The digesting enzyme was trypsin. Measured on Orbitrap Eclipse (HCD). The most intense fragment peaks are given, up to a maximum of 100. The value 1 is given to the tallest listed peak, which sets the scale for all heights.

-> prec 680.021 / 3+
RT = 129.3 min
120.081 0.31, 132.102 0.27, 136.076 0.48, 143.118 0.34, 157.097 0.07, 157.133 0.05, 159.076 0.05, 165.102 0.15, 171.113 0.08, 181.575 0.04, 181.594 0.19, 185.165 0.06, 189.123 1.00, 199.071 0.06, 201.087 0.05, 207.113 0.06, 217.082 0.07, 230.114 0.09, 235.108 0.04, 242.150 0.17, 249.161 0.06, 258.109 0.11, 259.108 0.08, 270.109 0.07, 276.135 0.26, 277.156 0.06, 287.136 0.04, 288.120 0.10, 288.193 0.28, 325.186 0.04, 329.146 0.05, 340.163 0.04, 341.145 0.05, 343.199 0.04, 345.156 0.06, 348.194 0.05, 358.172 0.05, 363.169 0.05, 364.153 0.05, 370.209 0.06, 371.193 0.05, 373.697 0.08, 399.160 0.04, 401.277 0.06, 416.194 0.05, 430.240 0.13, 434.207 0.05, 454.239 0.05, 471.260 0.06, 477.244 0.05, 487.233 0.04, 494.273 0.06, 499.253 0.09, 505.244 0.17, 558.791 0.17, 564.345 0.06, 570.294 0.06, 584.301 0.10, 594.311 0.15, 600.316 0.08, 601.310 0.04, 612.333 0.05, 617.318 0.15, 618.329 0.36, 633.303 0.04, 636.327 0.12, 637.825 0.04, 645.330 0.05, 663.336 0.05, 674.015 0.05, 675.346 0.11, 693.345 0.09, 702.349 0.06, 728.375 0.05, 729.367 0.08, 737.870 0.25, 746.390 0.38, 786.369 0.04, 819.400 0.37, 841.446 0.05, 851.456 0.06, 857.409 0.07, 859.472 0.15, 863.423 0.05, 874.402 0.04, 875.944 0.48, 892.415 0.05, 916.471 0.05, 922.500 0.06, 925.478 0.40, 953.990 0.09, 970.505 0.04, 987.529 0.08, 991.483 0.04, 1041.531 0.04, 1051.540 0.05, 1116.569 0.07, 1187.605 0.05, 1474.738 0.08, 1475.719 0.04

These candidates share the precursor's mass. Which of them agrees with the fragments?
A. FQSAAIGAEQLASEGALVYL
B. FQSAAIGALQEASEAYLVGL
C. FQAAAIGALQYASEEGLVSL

B, i.e. FQSAAIGALQEASEAYLVGL.

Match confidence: 0.99
Identified fragments: {"120.081": "F immonium", "132.102": "y1", "136.076": "Y immonium", "157.097": "VG internal", "159.076": "SA internal", "171.113": "y2-H2O", "189.123": "y2", "199.071": "SE-H2O internal", "201.087": "EA internal", "207.113": "AY-CO internal", "217.082": "SE internal", "230.114": "SAA internal", "235.108": "AY internal", "242.150": "LQ internal", "249.161": "YL-CO internal", "258.109": "QE internal", "259.108": "b2-NH3", "270.109": "EAS-H2O internal", "276.135": "b2", "277.156": "YL internal", "287.136": "QSA internal", "288.120": "EAS internal", "288.193": "y3", "329.146": "QEA internal", "343.199": "SAAI internal", "345.156": "b3-H2O", "348.194": "AYL internal", "358.172": "QSAA internal", "363.169": "b3", "364.153": "EAY internal", "370.209": "GALQ internal", "371.193": "LQE internal", "401.277": "y4", "416.194": "b4-H2O", "434.207": "b4", "487.233": "b5-H2O", "505.244": "b5", "564.345": "y5", "600.316": "b6-H2O", "601.310": "b6-NH3", "618.329": "b6", "674.015": "p-H2O+++", "675.346": "b7", "728.375": "b8-H2O", "729.367": "b8-NH3", "746.390": "b8", "841.446": "b9-H2O", "851.456": "y8", "859.472": "b9", "922.500": "y9", "970.505": "b10-NH3", "987.529": "b10", "1051.540": "y10", "1116.569": "b11", "1187.605": "b12", "1474.738": "b15"}